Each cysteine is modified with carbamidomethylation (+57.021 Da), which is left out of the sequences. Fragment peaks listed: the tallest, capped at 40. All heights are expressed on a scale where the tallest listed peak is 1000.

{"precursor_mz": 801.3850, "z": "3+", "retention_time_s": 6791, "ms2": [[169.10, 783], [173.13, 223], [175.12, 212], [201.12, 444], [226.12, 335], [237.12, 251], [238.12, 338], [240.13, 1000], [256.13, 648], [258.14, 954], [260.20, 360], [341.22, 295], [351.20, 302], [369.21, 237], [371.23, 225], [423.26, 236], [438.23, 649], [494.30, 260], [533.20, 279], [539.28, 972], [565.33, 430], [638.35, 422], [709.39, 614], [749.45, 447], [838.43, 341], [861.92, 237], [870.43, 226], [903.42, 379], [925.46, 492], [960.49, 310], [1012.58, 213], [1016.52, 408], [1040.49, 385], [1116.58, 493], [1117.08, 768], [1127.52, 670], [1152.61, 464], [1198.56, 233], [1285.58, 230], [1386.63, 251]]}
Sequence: GSLLGCSIDITSASDSEAVTYQK 0.99
Mods: only the fixed ones
Formula: C100H164N26O40S
Mass error: +0.5 ppm
Source protein: Calpain-2 catalytic subunit (LOC115597147, A0A671YMV5)
Protein positions: 235-257
Protein's organism: Sparus aurata
Neutral mass: 2401.133 Da
Stretches of unproven order: G1-L3, G5-D9, Y21-K23
Matched peaks: 438.23 is y_3 +YQK; 539.28 is y_4 +T; 638.35 is y_5 +V; 709.39 is y_6 +A; 838.43 is y_7 +E; 925.46 is y_8 +S; 1040.49 is y_9 +D; 1127.52 is y_10 +S; 1198.56 is y_11 +A; 1285.58 is y_12 +S; 1386.63 is y_13 +T; 258.14 is b_3 +GSL; 371.23 is b_4 +L; 903.42 is b_9; 240.13 is b_3-18; 173.13 is internal-SL-28; 201.12 is internal-SL

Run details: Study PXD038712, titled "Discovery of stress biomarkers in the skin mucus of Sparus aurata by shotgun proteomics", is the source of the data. The sample comes from Sparus aurata. The sample: material: skin mucus; treatment: hypoxia. enzyme=trypsin. MS used: Q Exactive.